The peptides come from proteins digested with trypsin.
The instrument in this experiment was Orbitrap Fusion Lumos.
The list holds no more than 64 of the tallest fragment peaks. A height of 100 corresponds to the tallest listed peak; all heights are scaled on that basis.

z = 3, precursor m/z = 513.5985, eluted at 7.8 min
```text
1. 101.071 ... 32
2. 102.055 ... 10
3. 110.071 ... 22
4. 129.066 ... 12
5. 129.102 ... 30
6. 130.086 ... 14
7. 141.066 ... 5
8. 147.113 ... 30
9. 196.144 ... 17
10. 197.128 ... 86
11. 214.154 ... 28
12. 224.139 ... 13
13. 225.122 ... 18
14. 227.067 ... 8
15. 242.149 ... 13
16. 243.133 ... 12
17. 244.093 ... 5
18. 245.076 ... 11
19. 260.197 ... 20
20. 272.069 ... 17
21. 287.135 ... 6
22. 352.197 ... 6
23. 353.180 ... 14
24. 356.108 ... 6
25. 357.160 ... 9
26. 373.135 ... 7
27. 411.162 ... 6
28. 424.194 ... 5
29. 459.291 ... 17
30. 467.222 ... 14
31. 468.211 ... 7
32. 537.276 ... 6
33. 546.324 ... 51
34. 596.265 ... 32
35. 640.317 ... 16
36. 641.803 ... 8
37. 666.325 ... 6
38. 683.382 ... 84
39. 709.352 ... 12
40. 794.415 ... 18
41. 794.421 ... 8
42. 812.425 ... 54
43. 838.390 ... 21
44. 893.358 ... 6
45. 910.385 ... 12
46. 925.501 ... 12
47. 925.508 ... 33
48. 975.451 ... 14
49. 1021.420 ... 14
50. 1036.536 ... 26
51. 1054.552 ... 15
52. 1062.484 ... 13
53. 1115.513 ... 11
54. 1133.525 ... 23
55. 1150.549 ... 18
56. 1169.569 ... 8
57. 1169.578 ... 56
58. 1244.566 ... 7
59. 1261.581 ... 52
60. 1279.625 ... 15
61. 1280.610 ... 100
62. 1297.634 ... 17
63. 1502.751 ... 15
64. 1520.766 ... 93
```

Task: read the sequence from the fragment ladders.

The precursor has m/z 513.5985 and charge 3+, which gives a neutral mass of 1537.774 Da.

Beginning at water plus a proton (19.018), read the y ions from the C-terminus:
y1 147.113: +128.095 = K
y2 260.197: +113.084 = L/I
y4 459.291: +199.094 = a gap (could be A + Q, in either order)
y5 546.324: +87.033 = S
y6 683.382: +137.058 = H
y7 812.425: +129.043 = E
y8 925.508: +113.083 = L/I
y9 1054.552: +129.044 = E
y10 1169.578: +115.026 = D
y11 1297.634: +128.056 = Q
Last y -> MH+ (whole peptide): 241.15 = a gap (could be L/I + Q, in either order)

The steps fix <241.15>QDELEHS<199.094>LK, where a mass stands for residues that they leave open. L is written for L/I.

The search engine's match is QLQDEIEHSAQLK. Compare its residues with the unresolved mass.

241.15 Da is QL, whose residues add up to 241.143.
199.094 Da is AQ, whose residues add up to 199.096.
Peptide mass: 1537.774 Da (calculated).

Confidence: 0.99
What each peak is: a1 = 101.071 | Imm-E = 102.055 | Imm-H = 110.071 | y1-H2O = 129.102 | y1-NH3 = 130.086 | y1 = 147.113 | a2 = 214.154 | b2-H2O = 224.139 | b2-NH3 = 225.122 | DE-H2O internal = 227.067 | b2 = 242.149 | EI internal = 243.133 | QD internal = 244.093 | DE internal = 245.076 | y2 = 260.197 | SAQ internal = 287.135 | b3-H2O = 352.197 | b3-NH3 = 353.180 | QDE internal = 373.135 | HSAQ internal = 424.194 | y4 = 459.291 | b4-H2O = 467.222 | b4-NH3 = 468.211 | y5 = 546.324 | b5-H2O = 596.265 | y11-H2O²⁺ = 640.317 | y6 = 683.382 | b6-H2O = 709.352 | y7-H2O = 794.415 | y7 = 812.425 | b7-H2O = 838.390 | y8 = 925.508 | b8-H2O = 975.451 | y9-H2O = 1036.536 | y9 = 1054.552 | b9-H2O = 1062.484 | b10-H2O = 1133.525 | y10 = 1169.578 | b11-H2O = 1261.581 | y11-H2O = 1279.625 | y11-NH3 = 1280.610 | y11 = 1297.634